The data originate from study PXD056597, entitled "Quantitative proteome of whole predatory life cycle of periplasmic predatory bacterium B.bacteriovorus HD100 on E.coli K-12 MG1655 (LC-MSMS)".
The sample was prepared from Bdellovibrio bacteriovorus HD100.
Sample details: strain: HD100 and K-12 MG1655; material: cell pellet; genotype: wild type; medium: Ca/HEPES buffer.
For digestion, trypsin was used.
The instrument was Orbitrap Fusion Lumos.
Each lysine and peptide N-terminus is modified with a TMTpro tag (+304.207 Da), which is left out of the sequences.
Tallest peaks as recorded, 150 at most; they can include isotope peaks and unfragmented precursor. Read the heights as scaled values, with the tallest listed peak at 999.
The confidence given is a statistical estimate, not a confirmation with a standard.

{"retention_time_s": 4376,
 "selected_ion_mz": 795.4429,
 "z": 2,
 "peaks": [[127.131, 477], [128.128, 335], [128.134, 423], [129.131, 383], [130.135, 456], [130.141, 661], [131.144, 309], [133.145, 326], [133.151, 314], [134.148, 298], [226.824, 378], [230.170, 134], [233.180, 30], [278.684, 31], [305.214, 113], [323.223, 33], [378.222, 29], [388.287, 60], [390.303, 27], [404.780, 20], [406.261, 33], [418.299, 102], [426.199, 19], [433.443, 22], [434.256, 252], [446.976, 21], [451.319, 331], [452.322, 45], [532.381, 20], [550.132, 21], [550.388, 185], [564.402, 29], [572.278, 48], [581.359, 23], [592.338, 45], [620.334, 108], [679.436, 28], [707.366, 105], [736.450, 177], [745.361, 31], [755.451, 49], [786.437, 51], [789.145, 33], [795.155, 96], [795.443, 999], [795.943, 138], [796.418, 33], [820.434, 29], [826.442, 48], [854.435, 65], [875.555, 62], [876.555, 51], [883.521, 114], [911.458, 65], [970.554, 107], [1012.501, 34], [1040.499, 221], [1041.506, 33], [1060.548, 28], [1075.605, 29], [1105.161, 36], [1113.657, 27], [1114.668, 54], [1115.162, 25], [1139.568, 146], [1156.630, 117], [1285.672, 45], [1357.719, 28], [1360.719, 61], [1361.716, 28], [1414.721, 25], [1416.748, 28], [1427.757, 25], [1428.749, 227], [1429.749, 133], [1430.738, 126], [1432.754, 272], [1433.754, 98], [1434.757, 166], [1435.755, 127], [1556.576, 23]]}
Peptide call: EWSFGEVK [99%]
Calculated monoisotopic mass: 1588.8746 Da
Error: -2.1 ppm
Bond coverage: 7 of 7
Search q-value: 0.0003
Order not shown by the fragments: none
Labelled peaks: y_1 451.319 | y_2 550.388 | y_3 679.436 | y_4 736.450 | y_5 883.521 | y_6 970.554 | y_7 1156.630 | b_1 434.256 | b_2 620.334 | b_3 707.366 | b_4 854.435 | b_5 911.458 | b_6 1040.499 | b_7 1139.568 | y_2-H2O 532.381 | a_1 406.261 | a_2 592.338 | a_4 826.442 | a_6 1012.501 | precursor-H2O 2+ 786.437 | precursor 2+ 795.443 | intact tag 305.214 | tag reporter 127.131 | tag reporter 128.128 | tag reporter 128.134 | tag reporter 129.131 | tag reporter 130.135 | tag reporter 130.141 | tag reporter 131.144 | tag reporter 133.145 | tag reporter 133.151 | tag reporter 134.148 | y_1 M+1 452.322 | precursor 2+ M+1 795.943 | b_6 M+1 1041.506